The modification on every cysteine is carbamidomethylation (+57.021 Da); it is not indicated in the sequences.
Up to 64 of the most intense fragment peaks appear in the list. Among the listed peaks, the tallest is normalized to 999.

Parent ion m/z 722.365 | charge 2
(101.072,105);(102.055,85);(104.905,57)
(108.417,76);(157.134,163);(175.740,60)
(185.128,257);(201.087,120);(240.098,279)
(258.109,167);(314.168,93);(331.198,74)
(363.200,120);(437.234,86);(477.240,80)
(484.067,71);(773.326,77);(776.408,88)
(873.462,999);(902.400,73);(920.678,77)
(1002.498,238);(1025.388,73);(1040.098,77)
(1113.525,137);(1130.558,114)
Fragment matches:
101.072 → imm. Q
102.055 → imm. E
157.134 → a2
185.128 → b2
201.087 → int(AE)
240.098 → int(EQ-H2O)
258.109 → int(EQ)
314.168 → b3
363.200 → y3
437.234 → y7++
477.240 → y4
776.408 → y6
873.462 → y7
1002.498 → y8
1113.525 → y9-NH3
1130.558 → y9
Plausible peptides:
1. LAEQEPWLNSTR (very strong, 99%)
Elemental formula: C63H98N18O21 | Calculated mass: 1442.7154 Da | Bond coverage: 7 of 11 | Observed mass: 1442.715 Da | Stretches of unproven order: L1-A2, W7-L8, S10-R12

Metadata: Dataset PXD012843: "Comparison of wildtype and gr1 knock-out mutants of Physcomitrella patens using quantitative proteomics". organism=Physcomitrium patens. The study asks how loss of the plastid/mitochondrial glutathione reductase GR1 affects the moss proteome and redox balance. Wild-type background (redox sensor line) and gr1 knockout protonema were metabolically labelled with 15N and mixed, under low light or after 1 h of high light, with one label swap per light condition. Conditions of this sample: material: protonema; treatment: low light; mixed genotypes: wild type background (plastid roGFP2 sensor line) and gr1 knockout. The digest was prepared with trypsin. Data were collected with HCD fragmentation on Q Exactive.